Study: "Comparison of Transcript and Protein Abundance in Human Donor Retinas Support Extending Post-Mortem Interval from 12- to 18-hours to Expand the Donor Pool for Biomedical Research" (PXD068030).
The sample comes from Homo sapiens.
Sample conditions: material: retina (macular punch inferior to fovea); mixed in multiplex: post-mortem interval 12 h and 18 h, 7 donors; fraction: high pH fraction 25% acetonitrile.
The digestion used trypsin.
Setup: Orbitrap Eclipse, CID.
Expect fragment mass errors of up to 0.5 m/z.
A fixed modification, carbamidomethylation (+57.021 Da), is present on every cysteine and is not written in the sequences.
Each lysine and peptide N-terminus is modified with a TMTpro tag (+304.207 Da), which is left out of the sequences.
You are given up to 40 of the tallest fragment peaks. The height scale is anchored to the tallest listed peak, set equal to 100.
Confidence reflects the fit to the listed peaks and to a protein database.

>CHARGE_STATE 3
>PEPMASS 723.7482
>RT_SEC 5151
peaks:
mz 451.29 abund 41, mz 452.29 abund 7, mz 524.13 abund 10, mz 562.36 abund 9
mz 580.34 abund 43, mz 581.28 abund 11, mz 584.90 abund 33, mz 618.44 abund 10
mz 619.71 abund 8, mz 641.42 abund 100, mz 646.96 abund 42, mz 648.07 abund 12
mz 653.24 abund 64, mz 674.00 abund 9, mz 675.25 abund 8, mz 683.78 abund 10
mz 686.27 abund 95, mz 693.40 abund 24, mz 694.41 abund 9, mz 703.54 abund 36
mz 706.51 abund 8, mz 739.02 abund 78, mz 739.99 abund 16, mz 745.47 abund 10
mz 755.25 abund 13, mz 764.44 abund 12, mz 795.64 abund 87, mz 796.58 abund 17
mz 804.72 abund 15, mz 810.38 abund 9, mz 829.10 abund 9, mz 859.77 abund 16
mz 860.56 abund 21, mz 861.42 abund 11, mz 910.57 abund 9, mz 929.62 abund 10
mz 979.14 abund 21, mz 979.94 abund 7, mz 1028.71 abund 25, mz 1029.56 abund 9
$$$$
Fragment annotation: 451.29: y(1), 580.34: y(2), 693.40: y(3), 764.44: y(4), 653.24: y(9)^2+, 618.44: b(8)^2+, 646.96: b(9)^2+, 703.54: b(10)^2+, 739.02: b(11)^2+, 795.64: b(12)^2+, 675.25: y(3)-H2O, 452.29: y(1) isotope, 581.28: y(2) isotope, 694.41: y(3) isotope
Top hit: EPVFSEELGLAIEK
Assignment confidence: 90%
Could also be: none close
Elemental formula: C87[13C]14H163N17[15N]4O30
Precursor mass error: +0.1 ppm
Order not shown by the fragments: E1-S5, E6-L8